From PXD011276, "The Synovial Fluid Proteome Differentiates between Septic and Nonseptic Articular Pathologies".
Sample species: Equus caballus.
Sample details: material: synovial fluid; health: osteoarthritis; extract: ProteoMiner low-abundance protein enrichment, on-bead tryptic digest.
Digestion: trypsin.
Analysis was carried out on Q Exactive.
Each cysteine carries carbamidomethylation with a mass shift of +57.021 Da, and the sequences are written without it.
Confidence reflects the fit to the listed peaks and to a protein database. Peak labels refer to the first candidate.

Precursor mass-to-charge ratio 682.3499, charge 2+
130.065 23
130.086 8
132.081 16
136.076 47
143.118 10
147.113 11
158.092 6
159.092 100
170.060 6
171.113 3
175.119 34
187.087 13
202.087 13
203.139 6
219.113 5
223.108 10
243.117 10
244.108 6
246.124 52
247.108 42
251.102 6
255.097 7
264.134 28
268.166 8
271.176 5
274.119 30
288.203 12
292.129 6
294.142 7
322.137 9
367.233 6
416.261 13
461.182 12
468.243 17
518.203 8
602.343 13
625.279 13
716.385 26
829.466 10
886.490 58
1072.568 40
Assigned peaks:
136.076,Imm-Y
143.118,internal GL-CO
158.092,y1-NH3
159.092,Imm-W
171.113,internal GL
175.119,y1
244.108,internal WG
264.134,a2
271.176,y2-NH3
274.119,b2-H2O
288.203,y2
292.129,b2
416.261,y3
461.182,b3-NH3
518.203,b4-NH3
602.343,y4
716.385,y5
829.466,y6
886.490,y7
1072.568,y8
Candidates, best first: {"QYWGLNWQLR": "99%"}
Mods: none; Chemical formula: C65H90N18O15; Monoisotopic mass: 1362.6833 Da; Backbone bonds with an ion: 8 of 9; Protein: Matrix metalloproteinase-19 (MMP19, A0A9L0TG68); Residues: 511-520; Organism: Equus caballus